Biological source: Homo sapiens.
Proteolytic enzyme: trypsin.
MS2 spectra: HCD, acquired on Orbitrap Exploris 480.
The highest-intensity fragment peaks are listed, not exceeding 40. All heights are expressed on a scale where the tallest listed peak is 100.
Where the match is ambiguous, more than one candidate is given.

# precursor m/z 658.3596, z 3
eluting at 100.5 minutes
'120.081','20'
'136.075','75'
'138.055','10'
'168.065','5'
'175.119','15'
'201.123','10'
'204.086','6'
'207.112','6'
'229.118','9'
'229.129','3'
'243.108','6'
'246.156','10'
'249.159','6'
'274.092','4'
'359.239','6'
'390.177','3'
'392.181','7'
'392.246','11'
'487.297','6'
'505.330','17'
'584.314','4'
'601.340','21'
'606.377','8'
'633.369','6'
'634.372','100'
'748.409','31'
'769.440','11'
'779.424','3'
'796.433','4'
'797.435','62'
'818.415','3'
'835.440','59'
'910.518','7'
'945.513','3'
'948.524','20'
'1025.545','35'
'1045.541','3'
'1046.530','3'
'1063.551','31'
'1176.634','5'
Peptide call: [TMTpro]-SLEYLDLSFNQIAR
Match confidence: firm, 99%
Runners-up: none found
Mods: a TMTpro tag on the N-terminus
Matched intensity: 92%
Observed mass: 1972.057 Da
Residues the ladder does not order: none
Labelled peaks: b3 (634.372), immonium Y (136.075), b4 (797.435), y7 (835.440), b6 (1025.545), y6 (748.409), y9 (1063.551), y5 (601.340), y8 (948.524), immonium F (120.081), b2 (505.330), y1 (175.119), b1 (392.246), a4 (769.440), int(LS) (201.123), y2 (246.156), int(LD) (229.118), a3 (606.377), int(YLD) (392.181), b5 (910.518), y3 (359.239), int(NQ) (243.108), y4 (487.297), y10 (1176.634), y5-NH3 (584.314), y7-NH3 (818.415), y9-H2O (1045.541), int(FNQ) (390.177), y9-NH3 (1046.530), b4-H2O (779.424), y2-NH3 (229.129)